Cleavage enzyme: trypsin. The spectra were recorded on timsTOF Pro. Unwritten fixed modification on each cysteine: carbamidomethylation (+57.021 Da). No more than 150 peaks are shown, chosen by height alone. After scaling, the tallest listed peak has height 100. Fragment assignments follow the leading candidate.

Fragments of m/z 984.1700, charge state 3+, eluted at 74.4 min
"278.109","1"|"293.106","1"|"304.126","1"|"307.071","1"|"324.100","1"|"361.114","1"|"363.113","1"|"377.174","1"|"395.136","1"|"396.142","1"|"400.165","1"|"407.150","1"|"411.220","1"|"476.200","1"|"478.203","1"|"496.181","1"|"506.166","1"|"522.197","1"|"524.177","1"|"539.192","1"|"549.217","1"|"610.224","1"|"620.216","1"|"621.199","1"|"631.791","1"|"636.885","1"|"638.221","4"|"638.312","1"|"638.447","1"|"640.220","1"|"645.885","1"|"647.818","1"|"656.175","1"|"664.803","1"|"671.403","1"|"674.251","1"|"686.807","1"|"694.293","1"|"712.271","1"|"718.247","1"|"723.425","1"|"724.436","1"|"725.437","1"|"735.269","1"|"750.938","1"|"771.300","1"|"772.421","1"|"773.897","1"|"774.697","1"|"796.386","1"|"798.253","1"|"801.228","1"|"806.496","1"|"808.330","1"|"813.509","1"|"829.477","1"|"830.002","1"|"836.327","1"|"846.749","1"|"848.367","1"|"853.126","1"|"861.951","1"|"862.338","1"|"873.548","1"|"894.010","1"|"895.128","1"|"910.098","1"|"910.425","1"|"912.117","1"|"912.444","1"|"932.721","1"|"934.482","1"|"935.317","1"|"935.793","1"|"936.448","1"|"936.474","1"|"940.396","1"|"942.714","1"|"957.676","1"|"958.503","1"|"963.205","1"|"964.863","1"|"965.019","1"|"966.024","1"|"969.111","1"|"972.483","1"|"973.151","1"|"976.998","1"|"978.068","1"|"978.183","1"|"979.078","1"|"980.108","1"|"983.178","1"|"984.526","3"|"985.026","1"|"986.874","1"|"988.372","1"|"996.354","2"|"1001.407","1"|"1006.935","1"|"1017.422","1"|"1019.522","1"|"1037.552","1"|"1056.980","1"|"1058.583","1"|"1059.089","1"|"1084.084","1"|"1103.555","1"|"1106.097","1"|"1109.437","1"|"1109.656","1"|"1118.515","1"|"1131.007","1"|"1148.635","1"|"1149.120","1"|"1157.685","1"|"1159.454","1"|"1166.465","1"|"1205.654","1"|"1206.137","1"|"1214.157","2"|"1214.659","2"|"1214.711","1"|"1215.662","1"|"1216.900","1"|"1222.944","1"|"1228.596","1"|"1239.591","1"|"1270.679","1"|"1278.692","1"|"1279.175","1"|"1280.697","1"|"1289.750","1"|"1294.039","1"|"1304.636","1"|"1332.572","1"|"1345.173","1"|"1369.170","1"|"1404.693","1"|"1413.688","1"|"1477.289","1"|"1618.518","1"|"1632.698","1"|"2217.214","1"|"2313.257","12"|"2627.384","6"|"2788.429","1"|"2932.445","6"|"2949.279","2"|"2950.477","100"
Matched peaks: y8 = 813.51 | y12 = 1289.75 | y13 2+ +R = 723.43 | y18 2+ = 978.07 | y21 +PTC = 2313.26 | y22 2+ +N = 1214.16 | y24 +AE = 2627.38 | b2 +YC = 324.10 | b3 +A = 395.14 | b4 +E = 524.18 | b5 +N = 638.22 | b6 +P = 735.27 | b7 +T = 836.33 | b8 +C = 996.35 | b4-H2O = 506.17 | b5-H2O = 620.22 | b5-NH3 = 621.20 | b6-NH3 = 718.25 | a4 = 496.18 | a5 = 610.22 | a7 = 808.33 | parent = 2950.48 | internal CAE = 361.11 | internal PAEL = 411.22 | y22 2+ isotope = 1214.66
Proposed sequence: YCAENPTCPAELVRPIHELAIQAVAK
Confidence in the match: 60%
Observed mass: 2949.488 Da